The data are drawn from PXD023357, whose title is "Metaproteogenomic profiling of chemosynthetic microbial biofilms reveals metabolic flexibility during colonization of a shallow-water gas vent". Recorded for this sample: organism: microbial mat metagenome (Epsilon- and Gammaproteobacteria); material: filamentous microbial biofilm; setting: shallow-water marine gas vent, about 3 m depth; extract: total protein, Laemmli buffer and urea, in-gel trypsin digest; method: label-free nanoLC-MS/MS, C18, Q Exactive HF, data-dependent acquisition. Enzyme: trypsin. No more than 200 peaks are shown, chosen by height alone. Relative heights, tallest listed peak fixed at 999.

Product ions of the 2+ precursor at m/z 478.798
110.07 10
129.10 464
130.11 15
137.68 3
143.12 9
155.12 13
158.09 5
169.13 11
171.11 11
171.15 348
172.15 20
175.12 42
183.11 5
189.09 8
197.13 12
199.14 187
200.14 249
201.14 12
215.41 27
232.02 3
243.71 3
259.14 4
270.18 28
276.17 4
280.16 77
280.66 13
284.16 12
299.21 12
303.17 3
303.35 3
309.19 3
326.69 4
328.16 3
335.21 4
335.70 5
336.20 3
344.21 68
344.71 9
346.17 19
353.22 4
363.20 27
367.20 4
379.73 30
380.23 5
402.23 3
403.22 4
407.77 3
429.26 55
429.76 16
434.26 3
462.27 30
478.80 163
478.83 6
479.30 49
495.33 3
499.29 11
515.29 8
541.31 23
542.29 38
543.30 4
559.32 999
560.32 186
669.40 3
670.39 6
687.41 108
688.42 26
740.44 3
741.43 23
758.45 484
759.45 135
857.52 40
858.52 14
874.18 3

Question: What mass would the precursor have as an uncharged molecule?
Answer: 955.581 Da = 2 × (m/z − 1.00728).

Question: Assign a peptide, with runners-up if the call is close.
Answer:
- VVAKPVSTR 0.99

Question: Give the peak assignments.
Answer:
  143.12 int(VA-CO)
  158.09 y1-NH3+
  169.13 int(PV-CO)
  171.11 int(VA)
  171.15 a2+
  172.15 a2+ 13C
  175.12 y1+
  189.09 int(ST)
  197.13 int(PV)
  199.14 b2+
  200.14 int(AK)
  201.14 int(AK) 13C
  259.14 y2-NH3+
  270.18 b3+
  276.17 y2+
  280.16 y5++
  280.66 y5++ 13C
  284.16 int(PVS)
  299.21 int(VAK)
  335.21 y6-H2O++
  335.70 y6-NH3++
  336.20 y6-NH3++ 13C
  344.21 y6++
  344.71 y6++ 13C
  346.17 y3-NH3+
  363.20 y3+
  379.73 y7++
  380.23 y7++ 13C
  429.26 y8++
  429.76 y8++ 13C
  462.27 y4+
  478.80 p++
  479.30 p++ 13C
  495.33 b5+
  541.31 y5-H2O+
  542.29 y5-NH3+
  543.30 y5-NH3+ 13C
  559.32 y5+
  560.32 y5+ 13C
  669.40 y6-H2O+
  670.39 y6-NH3+
  687.41 y6+
  688.42 y6+ 13C
  740.44 y7-H2O+
  741.43 y7-NH3+
  758.45 y7+
  759.45 y7+ 13C
  857.52 y8+
  858.52 y8+ 13C

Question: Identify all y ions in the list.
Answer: y1, y2, y3, y4, y5, y6, y7 and y8.

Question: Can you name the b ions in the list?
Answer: b2, b3 and b5.

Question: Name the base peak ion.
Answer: The peak at m/z 559.32 belongs to y5+, i.e. the last 5 residues (PVSTR), charge 1+.

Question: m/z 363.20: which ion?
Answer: m/z 363.20 is assigned as y3+, that is, the last 3 residues (STR), charge 1+.